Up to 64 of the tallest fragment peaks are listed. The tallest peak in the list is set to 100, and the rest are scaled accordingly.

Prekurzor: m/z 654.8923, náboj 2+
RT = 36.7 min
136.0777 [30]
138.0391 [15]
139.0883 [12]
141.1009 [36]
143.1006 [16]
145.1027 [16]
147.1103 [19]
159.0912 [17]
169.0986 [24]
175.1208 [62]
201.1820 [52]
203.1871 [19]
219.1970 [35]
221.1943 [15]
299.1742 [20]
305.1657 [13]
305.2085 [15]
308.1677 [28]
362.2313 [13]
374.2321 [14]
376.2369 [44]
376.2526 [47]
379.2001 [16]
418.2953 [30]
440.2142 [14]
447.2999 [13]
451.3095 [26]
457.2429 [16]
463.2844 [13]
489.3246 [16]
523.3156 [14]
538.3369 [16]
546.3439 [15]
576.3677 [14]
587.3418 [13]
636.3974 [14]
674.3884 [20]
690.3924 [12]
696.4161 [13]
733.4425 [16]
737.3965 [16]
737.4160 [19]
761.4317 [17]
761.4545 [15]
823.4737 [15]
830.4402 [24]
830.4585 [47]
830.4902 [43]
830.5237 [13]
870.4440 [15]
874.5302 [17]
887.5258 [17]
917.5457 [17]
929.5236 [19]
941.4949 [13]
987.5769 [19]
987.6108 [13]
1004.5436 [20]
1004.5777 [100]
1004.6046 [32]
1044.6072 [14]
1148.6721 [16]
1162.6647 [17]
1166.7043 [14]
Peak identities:
  175.12 y1+ +R
  733.44 y6+
  917.55 y8+ +AL
  463.28 b2+ +(+304.21)-SA
  576.37 b3+ +L
  761.45 b5+ +NA
  874.53 b6+ +L
  987.61 b7+ +L
  305.17 y2-NH3+
Peptide call: (+304.21)-SALNALLFR [good]
Modifications: an iTRAQ 8-plex tag on the N-terminus
Calculated monoisotopic mass: 1307.7868 Da
Bonds covered: 7 of 8
Precursor neutral mass: 1307.770 Da

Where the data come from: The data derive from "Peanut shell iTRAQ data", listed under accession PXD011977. Species of origin: Arachis hypogaea. Recorded for this sample: run type: fraction series; material: shell; extract: high-pH reversed-phase peptide fraction; itraq channels: mixed treatment conditions. The digesting enzyme was trypsin. Instrument | TripleTOF 5600.